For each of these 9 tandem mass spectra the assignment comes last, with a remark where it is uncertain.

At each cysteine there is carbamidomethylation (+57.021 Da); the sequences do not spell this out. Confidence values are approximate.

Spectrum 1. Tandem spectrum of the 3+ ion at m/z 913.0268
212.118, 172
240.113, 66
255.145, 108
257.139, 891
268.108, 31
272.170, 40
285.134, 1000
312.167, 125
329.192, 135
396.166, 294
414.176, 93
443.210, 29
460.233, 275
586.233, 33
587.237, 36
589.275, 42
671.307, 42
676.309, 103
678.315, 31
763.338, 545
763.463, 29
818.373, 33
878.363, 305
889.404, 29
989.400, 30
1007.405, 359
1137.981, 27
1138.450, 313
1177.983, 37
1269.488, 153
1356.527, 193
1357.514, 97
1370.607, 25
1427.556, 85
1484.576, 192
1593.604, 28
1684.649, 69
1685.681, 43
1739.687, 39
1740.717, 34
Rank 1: HFES[+79.9663]TGRASAEGASMMEDSSEMGPR (about even); else HFESTGRAS[+79.9663]AEGASMMEDSSEMGPR (about even); else HFEST[+79.9663]GRASAEGASMMEDSSEMGPR (less likely)
The fragments leave the site open.
Peaks accounted for for the leading candidate: [(272.17, "y2"), (329.19, "y3"), (460.23, "y4"), (589.28, "y5"), (676.31, "y6"), (763.34, "y7"), (878.36, "y8"), (1007.41, "y9"), (1138.45, "y10"), (1269.49, "y11"), (1356.53, "y12"), (1427.56, "y13"), (1484.58, "y14"), (1684.65, "y16"), (285.13, "b2"), (414.18, "b3"), (255.15, "y2-NH3"), (312.17, "y3-NH3"), (443.21, "y4-NH3"), (989.40, "y9-H2O"), (1177.98, "y23-H3PO4 2+"), (396.17, "b3-H2O"), (1370.61, "b14-H3PO4"), (257.14, "a2"), (1357.51, "y12 M+1")]

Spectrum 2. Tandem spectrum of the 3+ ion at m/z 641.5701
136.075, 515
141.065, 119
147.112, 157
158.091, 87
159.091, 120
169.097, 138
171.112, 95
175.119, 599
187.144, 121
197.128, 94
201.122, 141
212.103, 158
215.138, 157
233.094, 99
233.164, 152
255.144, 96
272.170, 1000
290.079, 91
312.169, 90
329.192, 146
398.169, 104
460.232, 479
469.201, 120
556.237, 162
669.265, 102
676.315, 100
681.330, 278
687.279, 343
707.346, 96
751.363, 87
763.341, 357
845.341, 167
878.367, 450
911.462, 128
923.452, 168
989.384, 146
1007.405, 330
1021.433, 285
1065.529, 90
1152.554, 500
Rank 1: AS[+79.9663]AEGASMMEDSSEMGPR (highly likely); else ASAEGAS[+79.9663]MMEDSSEMGPR (less likely)
The fragments leave the site open.
PTMs: phosphorylation on S2
Calculated mass: 1921.6893 Da
Peaks accounted for for the leading candidate: [(175.12, "y1"), (272.17, "y2"), (329.19, "y3"), (460.23, "y4"), (676.32, "y6"), (763.34, "y7"), (878.37, "y8"), (1007.41, "y9"), (158.09, "y1-NH3"), (255.14, "y2-NH3"), (312.17, "y3-NH3"), (989.38, "y9-H2O"), (141.07, "b2-H3PO4"), (212.10, "b3-H3PO4"), (398.17, "b5-H3PO4"), (469.20, "b6-H3PO4"), (556.24, "b7-H3PO4"), (687.28, "b8-H3PO4")]

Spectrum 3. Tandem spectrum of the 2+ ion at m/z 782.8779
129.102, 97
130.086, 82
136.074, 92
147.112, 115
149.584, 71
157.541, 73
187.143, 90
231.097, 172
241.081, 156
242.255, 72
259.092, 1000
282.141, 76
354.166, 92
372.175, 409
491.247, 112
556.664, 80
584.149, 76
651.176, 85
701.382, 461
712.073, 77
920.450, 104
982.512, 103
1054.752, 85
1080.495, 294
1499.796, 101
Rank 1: EEILPTT[+79.9663]PISEQK (more likely than not); else EEILPT[+79.9663]TPISEQK (less likely)
The fragments leave the site open.
Peaks accounted for for the leading candidate: [(147.11, "y1"), (491.25, "y4"), (701.38, "y6"), (1080.50, "y9"), (259.09, "b2"), (372.18, "b3"), (129.10, "y1-H2O"), (130.09, "y1-NH3"), (982.51, "y9-H3PO4"), (241.08, "b2-H2O"), (354.17, "b3-H2O"), (231.10, "a2")]

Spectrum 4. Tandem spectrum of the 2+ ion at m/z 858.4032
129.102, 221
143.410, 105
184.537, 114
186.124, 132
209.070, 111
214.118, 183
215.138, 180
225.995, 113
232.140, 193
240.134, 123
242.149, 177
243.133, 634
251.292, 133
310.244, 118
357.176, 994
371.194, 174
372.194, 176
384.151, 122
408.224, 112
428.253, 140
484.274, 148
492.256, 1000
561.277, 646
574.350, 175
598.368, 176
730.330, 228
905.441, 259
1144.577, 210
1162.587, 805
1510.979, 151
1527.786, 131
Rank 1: IENVGTVESKS[+79.9663]PYGR (highly likely)
PTMs: phosphorylation on S11
Calculated mass: 1714.7927 Da
Peaks accounted for: [(232.14, "y2"), (492.26, "y4"), (243.13, "b2"), (357.18, "b3"), (561.28, "y5-H3PO4"), (905.44, "y8-H3PO4"), (1162.59, "y11-H3PO4"), (215.14, "a2"), (186.12, "int(NV-CO)"), (214.12, "int(NV)")]

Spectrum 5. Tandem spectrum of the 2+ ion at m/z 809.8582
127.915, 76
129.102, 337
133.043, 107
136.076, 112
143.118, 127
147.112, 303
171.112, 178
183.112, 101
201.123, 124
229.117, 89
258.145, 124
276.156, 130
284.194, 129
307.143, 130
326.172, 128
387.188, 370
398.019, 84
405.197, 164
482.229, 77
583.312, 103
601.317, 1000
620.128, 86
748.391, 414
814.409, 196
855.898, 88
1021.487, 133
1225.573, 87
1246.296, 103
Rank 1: LDS[+79.9663]TTCLFPVEEK (more likely than not); else LDST[+79.9663]TCLFPVEEK (less likely); else LDSTT[+79.9663]CLFPVEEK (less likely)
The fragments leave the site open.
Peaks accounted for for the leading candidate: [(147.11, "y1"), (276.16, "y2"), (405.20, "y3"), (601.32, "y5"), (748.39, "y6"), (229.12, "b2"), (129.10, "y1-H2O"), (258.15, "y2-H2O"), (387.19, "y3-H2O"), (583.31, "y5-H2O"), (201.12, "a2"), (326.17, "int(PVE)"), (133.04, "imm C(cam)")]

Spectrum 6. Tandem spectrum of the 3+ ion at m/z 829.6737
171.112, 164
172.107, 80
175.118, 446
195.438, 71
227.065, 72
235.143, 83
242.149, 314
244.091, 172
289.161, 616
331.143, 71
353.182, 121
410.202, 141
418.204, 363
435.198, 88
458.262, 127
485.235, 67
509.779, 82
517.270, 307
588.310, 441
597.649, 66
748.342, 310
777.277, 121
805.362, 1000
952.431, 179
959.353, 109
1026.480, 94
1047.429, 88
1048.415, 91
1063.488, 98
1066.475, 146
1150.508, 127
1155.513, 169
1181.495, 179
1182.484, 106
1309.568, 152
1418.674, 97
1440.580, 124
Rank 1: QAPSS[+79.9663]PDNVAMQDNFGCAVENR (more likely than not); else QAPS[+79.9663]SPDNVAMQDNFGCAVENR (less likely)
The fragments leave the site open.
Peaks accounted for for the leading candidate: [(175.12, "y1"), (289.16, "y2"), (418.20, "y3"), (517.27, "y4"), (588.31, "y5"), (748.34, "y6"), (805.36, "y7"), (952.43, "y8"), (1066.48, "y9"), (1181.50, "y10"), (1309.57, "y11"), (1440.58, "y12"), (959.35, "b9-NH3"), (172.11, "a2"), (171.11, "int(VA)"), (244.09, "int(QD)"), (331.14, "int(AMQ)"), (1182.48, "y10 M+1")]

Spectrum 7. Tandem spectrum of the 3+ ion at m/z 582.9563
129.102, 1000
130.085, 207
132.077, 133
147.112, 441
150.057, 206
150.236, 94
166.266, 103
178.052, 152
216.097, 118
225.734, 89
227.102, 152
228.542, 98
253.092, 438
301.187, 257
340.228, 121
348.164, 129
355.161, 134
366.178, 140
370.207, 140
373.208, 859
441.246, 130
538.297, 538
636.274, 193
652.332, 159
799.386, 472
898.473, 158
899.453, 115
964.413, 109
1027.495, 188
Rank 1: no confident match

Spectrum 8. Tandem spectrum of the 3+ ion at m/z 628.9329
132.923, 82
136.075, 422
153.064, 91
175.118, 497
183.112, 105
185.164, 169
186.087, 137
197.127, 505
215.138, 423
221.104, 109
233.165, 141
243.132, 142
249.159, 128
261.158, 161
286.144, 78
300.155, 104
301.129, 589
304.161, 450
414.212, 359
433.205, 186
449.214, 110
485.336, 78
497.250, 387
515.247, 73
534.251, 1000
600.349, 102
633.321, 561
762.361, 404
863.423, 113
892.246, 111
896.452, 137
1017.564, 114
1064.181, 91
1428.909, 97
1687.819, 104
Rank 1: EIANQS[+79.9663]PDSTEVTEER (highly likely); else EIANQSPDS[+79.9663]TEVTEER (less likely)
The fragments leave the site open.
PTMs: phosphorylation on S6
Calculated mass: 1883.7786 Da
Peaks accounted for for the leading candidate: [(175.12, "y1"), (304.16, "y2"), (433.21, "y3"), (534.25, "y4"), (633.32, "y5"), (762.36, "y6"), (863.42, "y7"), (243.13, "b2"), (215.14, "a2"), (186.09, "int(AN)")]

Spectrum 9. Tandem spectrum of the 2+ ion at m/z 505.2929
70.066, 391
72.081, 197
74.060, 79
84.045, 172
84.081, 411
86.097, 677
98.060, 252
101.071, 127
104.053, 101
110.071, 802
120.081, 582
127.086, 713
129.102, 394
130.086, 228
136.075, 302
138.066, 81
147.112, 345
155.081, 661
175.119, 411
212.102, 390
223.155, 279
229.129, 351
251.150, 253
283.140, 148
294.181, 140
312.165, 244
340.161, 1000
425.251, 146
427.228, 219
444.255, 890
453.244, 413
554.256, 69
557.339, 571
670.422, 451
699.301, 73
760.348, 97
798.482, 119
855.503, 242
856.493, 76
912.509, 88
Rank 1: KLIIVS[+79.9663]TR (more likely than not); else KLIIVST[+79.9663]R (less likely)
The fragments leave the site open.
Peaks accounted for for the leading candidate: [(175.12, "y1"), (444.26, "y4-H3PO4"), (557.34, "y5-H3PO4"), (670.42, "y6-H3PO4"), (72.08, "imm V"), (74.06, "imm T"), (84.08, "imm K-NH3"), (86.10, "imm L/I")]

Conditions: Species sampled: Xenopus tropicalis. Proteomes of Xenopus tropicalis embryos at stage 24 were compared after morpholino knockdown of emc1 versus control morpholino injection. The study addresses how loss of the ER membrane protein complex affects neural crest development. Label-free quantitation was used. Acquisition was done on Q Exactive.